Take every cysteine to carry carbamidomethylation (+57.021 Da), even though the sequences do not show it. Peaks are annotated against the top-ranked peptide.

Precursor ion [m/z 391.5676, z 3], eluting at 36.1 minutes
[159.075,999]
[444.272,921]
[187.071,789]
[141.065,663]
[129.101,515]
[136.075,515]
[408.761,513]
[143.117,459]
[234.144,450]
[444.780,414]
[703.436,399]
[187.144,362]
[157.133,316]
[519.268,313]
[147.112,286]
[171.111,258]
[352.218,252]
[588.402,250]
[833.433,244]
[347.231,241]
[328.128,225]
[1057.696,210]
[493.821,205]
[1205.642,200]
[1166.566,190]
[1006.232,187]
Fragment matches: 129.101: y1-H2O, 143.117: VA-CO internal, 147.112: y1, 159.075: a2, 171.111: VA internal, 187.071: b2, 234.144: y2, 347.231: y3, 352.218: y6++, 408.761: y7++, 493.821: y9++, 588.402: y5, 703.436: y6
Leading candidate: GEVALDKLISK
Conf.: confident, 99%
Modifications: none; Precursor mass error: -0.2 ppm; Share of listed intensity explained: 54%; Cleavages seen: 7 of 10; Protein: Threonine--tRNA ligase, cytoplasmic (tars-1, P52709); Precursor neutral mass: 1171.681 Da; Order taken from the database: G1-E2, V3-A4, K7-L8

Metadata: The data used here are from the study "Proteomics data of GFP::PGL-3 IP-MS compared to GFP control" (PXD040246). The sample was prepared from Caenorhabditis elegans. Recorded for this sample: material: embryos; treatment: heat stress (26 °C); extract: GFP-Trap immunoprecipitation. Proteins were cut into peptides with trypsin. Peptides were fragmented with HCD and the spectra were recorded on Orbitrap Exploris 480.